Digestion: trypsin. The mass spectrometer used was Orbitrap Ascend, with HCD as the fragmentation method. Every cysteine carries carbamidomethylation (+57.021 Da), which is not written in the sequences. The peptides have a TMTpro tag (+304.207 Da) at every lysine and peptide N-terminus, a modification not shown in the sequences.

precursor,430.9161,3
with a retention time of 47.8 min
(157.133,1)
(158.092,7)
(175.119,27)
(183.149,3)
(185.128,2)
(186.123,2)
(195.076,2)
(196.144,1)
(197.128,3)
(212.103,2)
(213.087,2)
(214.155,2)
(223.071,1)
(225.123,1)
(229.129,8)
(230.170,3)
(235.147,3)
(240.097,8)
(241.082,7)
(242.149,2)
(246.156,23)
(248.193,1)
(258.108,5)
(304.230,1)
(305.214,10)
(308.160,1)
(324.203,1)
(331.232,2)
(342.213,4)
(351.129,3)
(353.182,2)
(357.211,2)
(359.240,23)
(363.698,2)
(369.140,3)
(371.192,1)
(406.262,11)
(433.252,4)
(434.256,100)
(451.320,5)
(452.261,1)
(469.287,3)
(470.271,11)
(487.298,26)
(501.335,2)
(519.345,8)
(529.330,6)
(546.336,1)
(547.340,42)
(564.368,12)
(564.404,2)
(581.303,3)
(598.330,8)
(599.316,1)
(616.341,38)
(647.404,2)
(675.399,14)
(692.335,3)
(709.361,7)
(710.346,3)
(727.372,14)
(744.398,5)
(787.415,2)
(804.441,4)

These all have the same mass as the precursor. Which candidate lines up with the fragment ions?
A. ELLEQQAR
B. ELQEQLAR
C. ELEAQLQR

Best fit: B

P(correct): 99%
Peak identities:
- b1, 434.26
- b2, 547.34
- y5, 616.34
- y1, 175.12
- y4, 487.30
- y3, 359.24
- y2, 246.16
- y6-NH3, 727.37
- b3, 675.40
- y4-NH3, 470.27
- a1, 406.26
- whole tag, 305.21
- y5-H2O, 598.33
- int QE-H2O, 240.10
- y2-NH3, 229.13
- a2, 519.35
- y1-NH3, 158.09
- b2-H2O, 529.33
- y6, 744.40
- int QE, 258.11
- y3-NH3, 342.21
- b4, 804.44
- y4-H2O, 469.29
- int LQE-H2O, 353.18
- y6-H2O 2+, 363.70
- int LQ, 242.15
- a3, 647.40
- int LQ-CO, 214.16
- b4-NH3, 787.42
- int LA, 185.13
- int LA-CO, 157.13
- y5-NH3, 599.32
- int LQE, 371.19